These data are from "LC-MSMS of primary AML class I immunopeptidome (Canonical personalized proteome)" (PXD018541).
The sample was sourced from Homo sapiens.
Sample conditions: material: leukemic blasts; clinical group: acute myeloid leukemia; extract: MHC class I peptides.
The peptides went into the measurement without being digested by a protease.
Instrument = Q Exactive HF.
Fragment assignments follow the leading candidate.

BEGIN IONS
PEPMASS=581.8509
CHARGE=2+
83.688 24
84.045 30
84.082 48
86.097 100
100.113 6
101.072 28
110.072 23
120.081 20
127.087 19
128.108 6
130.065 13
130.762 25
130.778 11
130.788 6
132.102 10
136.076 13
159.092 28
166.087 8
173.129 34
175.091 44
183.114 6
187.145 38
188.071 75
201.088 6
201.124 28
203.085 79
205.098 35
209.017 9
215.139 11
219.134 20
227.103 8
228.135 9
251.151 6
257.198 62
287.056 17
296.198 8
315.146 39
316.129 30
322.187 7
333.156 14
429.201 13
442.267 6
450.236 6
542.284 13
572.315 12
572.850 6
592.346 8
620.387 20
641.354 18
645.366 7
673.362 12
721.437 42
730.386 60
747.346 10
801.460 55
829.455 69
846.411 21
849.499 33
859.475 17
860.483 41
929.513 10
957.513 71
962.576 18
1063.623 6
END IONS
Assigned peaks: y(1) +F = 166.087; y(2) +R = 322.187; y(5) +GIK = 620.387; y(6) +T = 721.437; y(7) +Q = 849.499; y(8) +L = 962.576; y(9) +T = 1063.623; b(2) +VT = 201.124; b(4) +LQ = 442.267; b(2)-H2O = 183.114; b(3)-H2O = 296.198; a(2) = 173.129; p-H2O²⁺ = 572.850; imm(Q-NH3) = 84.045; imm(K-NH3) = 84.082; imm(L/I) = 86.097; imm(Q) = 101.072; imm(F) = 120.081
Shortlist: {"VTLQTGIKRF": "99%"}
PTMs: none; Formula: C53H91N15O14; Intensity explained: 28%; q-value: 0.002; Protein: Methionine synthase (MTR, Q99707); Position in protein: 132-141; Species: Homo sapiens; Measured neutral mass: 1161.687 Da